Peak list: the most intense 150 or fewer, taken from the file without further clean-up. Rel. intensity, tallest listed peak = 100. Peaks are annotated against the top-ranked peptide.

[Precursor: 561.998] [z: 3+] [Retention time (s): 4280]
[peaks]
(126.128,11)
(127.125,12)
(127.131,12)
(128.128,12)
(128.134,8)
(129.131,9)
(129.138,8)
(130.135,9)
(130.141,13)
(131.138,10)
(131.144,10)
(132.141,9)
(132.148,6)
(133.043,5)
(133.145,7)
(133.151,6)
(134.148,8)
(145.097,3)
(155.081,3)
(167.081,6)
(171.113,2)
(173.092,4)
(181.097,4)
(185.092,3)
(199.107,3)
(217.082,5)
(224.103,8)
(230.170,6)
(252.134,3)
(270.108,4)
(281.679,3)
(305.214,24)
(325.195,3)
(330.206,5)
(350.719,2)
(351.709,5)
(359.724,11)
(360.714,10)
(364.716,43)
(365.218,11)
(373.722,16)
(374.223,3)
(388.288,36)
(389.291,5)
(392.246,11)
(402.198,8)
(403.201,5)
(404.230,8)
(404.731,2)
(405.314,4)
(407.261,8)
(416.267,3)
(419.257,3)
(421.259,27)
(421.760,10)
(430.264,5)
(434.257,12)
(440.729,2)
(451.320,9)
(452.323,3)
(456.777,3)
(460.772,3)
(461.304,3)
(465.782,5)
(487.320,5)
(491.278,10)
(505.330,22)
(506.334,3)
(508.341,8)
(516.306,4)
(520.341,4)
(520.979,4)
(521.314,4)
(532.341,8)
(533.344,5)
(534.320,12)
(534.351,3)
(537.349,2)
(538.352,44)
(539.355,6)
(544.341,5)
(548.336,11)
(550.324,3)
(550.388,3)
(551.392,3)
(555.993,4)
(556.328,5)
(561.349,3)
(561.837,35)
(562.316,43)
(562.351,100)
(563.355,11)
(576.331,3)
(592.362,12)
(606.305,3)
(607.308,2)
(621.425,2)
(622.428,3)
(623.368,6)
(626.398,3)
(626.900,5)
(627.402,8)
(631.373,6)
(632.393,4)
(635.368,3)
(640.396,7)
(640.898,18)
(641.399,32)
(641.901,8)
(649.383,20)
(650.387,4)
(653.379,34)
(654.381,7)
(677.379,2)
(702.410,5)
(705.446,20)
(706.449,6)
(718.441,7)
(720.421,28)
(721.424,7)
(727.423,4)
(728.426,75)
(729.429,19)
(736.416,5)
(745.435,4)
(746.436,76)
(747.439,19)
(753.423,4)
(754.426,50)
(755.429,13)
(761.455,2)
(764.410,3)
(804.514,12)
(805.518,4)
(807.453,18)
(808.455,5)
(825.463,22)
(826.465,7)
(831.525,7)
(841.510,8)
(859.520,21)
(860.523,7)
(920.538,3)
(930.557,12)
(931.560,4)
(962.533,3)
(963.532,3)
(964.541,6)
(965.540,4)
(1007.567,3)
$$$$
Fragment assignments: y2 +K(+304.21)S 538.352, y3 +D 653.379, y4 +T 754.426, y5 +A 825.463, b1 +(+304.21)-S 392.246, b2 +L 505.330, b5 +GPS 746.436, b6 +L 859.520, b7 +A 930.557, y2-H2O 520.341, y3-H2O 635.368, y4-H2O 736.416, y5-H2O 807.453, y5-H2O²⁺ 404.230, y6-H2O 920.538, y6-H2O²⁺ 460.772, y7-H2O 1007.567, b2-H2O 487.320, b3-H2O 544.341, b4-H2O 641.399, b5-H2O 728.426, b6-H2O 841.510, a5 718.441, a6 831.525, p-H2O³⁺ 555.993, AT-CO internal 145.097, GP internal 155.081, PS-H2O internal 167.081, LG internal 171.113, AT internal 173.092, PS internal 185.092, TD internal 217.082, DK(+304.21) internal 548.336, TDK(+304.21)-H2O internal 631.373, TDK(+304.21) internal 649.383, ATDK(+304.21) internal 720.421, whole tag 305.214, reporter ion 126.128, reporter ion 127.125, reporter ion 127.131, reporter ion 128.128, reporter ion 128.134, reporter ion 129.131, reporter ion 129.138, reporter ion 130.135, reporter ion 130.141, reporter ion 131.138, reporter ion 131.144, reporter ion 132.141, reporter ion 132.148, reporter ion 133.145, reporter ion 133.151, reporter ion 134.148, y5-H2O²⁺ 13C 404.731, b2 13C 506.334, y2 13C 539.355, p-H2O³⁺ 13C 556.328, TDK(+304.21) internal 13C 650.387, y3 13C 654.381, ATDK(+304.21) internal 13C 721.424, b5-H2O 13C 729.429, b5 13C 747.439, y4 13C 755.429, y5-H2O 13C 808.455, y5 13C 826.465, b6 13C 860.523, b7 13C 931.560
Leading candidate: (+304.21)-SLGPSLATDK(+304.21)S, probability 0.99
Formula: C61[13C]14H128N14[15N]4O24; Bonds covered: 7 of 10; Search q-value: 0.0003; From protein: Thioredoxin-related transmembrane protein 1 (TMX1, Q9H3N1); Location: 270-280; Neutral mass: 1682.972 Da

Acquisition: Origin (species): Homo sapiens. Sample conditions: strain: GSC456; material: glioblastoma stem cells; health: glioblastoma; fraction: 04. The proteins had been digested by trypsin. Mass spectrometer Orbitrap Fusion Lumos, fragmentation HCD.